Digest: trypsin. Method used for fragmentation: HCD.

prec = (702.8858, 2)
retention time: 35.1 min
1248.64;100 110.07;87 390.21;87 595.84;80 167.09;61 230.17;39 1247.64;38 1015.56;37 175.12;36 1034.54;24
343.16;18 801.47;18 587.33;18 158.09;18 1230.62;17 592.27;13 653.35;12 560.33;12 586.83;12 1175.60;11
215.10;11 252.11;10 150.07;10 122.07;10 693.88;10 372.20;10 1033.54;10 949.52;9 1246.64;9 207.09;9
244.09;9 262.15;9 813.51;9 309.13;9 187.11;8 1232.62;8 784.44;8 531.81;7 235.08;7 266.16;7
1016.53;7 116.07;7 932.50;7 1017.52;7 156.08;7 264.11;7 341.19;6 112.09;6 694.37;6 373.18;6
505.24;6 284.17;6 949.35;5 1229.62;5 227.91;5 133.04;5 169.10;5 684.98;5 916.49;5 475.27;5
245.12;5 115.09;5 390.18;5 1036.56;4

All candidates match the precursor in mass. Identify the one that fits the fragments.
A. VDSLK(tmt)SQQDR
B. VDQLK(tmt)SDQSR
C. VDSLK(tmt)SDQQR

B (VDQLK(tmt)SDQSR).

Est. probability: 0.99
Labelled peaks:
| m/z | ion |
|---|---|
| 112.09 | imm. R-NH3 |
| 158.09 | y1-NH3 |
| 175.12 | y1 |
| 187.11 | a2 |
| 215.10 | b2 |
| 230.17 | tag ion |
| 244.09 | int DQ |
| 245.12 | y2-NH3 |
| 262.15 | y2 |
| 343.16 | b3 |
| 372.20 | y3-H2O |
| 373.18 | y3-NH3 |
| 390.21 | y3 |
| 475.27 | y6 2+ |
| 505.24 | y4 |
| 531.81 | y7 2+ |
| 560.33 | int K(tmt)SD |
| 586.83 | y8-H2O 2+ |
| 587.33 | y8-NH3 2+ |
| 592.27 | y5 |
| 595.84 | y8 2+ |
| 653.35 | y9 2+ |
| 693.88 | p-H2O 2+ |
| 694.37 | p-NH3 2+ |
| 813.51 | b5 |
| 932.50 | y6-NH3 |
| 949.52 | y6 |
| 1015.56 | b7 |